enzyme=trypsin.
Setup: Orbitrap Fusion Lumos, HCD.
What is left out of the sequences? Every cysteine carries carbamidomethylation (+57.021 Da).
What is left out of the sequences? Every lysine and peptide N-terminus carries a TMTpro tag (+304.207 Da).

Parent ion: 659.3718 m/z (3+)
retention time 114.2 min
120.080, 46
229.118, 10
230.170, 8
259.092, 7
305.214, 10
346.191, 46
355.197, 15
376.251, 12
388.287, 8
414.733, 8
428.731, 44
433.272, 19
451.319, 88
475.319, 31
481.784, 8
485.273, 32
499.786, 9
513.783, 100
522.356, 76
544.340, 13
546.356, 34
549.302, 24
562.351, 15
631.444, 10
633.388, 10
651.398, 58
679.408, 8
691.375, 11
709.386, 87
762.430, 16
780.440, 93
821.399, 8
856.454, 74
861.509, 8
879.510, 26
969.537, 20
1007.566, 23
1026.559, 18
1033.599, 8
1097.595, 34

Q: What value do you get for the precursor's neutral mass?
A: Result 1975.094 Da; calc: (m/z − 1.00728) × 3.

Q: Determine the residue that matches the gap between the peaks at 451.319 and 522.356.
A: The gap amounts to 71.037; the matching residue is alanine (A) at residue mass 71.037.

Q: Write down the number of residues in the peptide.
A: Its length is 13 residues.

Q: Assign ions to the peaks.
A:
y_1 +K	451.319
y_2 +A	522.356
y_3 +E	651.398
y_4 +E	780.440
y_5 +V	879.510
y_7 +GA	1007.566
b_1 +A	376.251
b_2 +V	475.319
b_3 +S	562.351
b_4 +M(ox)	709.386
b_5 +F	856.454
b_6 +L	969.537
b_7 +G	1026.559
b_8 +A	1097.595
y_3-18	633.388
y_4-18	762.430
b_3-18	544.340
b_4-18	691.375
b_8-64	1033.599
int. VE	229.118
int. EE	259.092
imm. F	120.080
intact tag	305.214

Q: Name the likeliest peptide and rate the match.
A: AVSM(ox)FLGAVEEAK
Estimated confidence: 99%

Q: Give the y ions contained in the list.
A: y1, y2, y3, y4, y5 and y7.

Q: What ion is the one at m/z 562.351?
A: The annotation at m/z 562.351 is b_3, which stands for the first 3 residues (AVS), charge 1+.